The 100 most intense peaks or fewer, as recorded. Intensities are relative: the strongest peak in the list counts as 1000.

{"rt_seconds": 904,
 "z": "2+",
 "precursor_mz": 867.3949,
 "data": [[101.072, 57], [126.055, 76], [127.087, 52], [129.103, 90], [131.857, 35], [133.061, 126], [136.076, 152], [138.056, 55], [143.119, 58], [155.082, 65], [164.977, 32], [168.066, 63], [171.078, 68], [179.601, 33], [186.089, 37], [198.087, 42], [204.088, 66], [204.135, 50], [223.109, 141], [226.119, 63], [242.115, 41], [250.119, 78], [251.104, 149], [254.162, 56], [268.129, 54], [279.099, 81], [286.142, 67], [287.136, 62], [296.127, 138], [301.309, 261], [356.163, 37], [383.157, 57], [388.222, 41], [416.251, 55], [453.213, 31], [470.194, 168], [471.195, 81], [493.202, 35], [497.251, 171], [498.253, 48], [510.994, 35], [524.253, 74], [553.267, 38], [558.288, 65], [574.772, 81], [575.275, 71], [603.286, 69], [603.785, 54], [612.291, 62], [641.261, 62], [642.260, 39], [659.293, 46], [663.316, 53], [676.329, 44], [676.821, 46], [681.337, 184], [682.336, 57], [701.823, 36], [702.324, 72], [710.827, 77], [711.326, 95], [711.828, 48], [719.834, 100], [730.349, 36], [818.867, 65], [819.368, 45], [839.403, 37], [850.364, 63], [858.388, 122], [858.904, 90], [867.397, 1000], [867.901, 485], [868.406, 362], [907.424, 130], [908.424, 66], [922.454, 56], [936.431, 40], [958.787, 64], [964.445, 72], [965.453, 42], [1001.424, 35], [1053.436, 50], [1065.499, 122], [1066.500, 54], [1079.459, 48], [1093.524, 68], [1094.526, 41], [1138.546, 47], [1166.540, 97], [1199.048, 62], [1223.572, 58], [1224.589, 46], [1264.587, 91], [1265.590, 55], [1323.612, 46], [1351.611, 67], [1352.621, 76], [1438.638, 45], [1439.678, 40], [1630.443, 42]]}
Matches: {"RPGGEPSPEGTTGQSYN": 0.99}
Bond coverage: 11 of 16 | Protein match: Fibronectin (FN1, P02751) | Taxon: Homo sapiens
Explained peaks:
precursor^2+ 867.397
precursor^2+ 13C 867.901
precursor^2+ 13C2 868.406
b(7) 681.337
b(5) 497.251
Y immonium 136.076
internal SY 251.104
internal SY-CO 223.109
y(2) 296.127
b(9) 907.424
y(1) 133.061
b(11) 1065.499
precursor-H2O^2+ 858.388
b(15)^2+ 719.834
b(12) 1166.540
b(15)-NH3^2+ 711.326
y(2)-NH3 279.099
b(12)-H2O^2+ 574.772
b(15)-H2O^2+ 710.827
b(14) 13C 1352.621
b(11)-H2O^2+ 524.253
b(10) 964.445
b(12)-H2O^2+ 13C 575.275
b(13)-H2O^2+ 603.286
b(14) 1351.611
b(9) 13C 908.424
internal PG 155.082
internal TGQ 287.136
b(13)^2+ 612.291
b(13) 1223.572
y(3) 383.157
Q immonium 101.072
b(7) 13C 682.336
b(2) 254.162
b(13)-H2O^2+ 13C 603.785
b(11) 13C 1066.500
b(7)-H2O 663.316
internal PG-CO 127.087
y(10) 1053.436
b(5) 13C 498.253
b(15)-NH3^2+ 13C 711.828
a(12) 1138.546
b(15) 1438.638
b(14)^2+ 676.329
b(10) 13C 965.453
internal GQ 186.089
y(4)-H2O 493.202

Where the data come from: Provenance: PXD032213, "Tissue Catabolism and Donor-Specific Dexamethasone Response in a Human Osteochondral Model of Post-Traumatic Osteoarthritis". Derived from Homo sapiens. Proteolysis: trypsin. The instrument in this experiment was Q Exactive HF-X; ions were fragmented by HCD.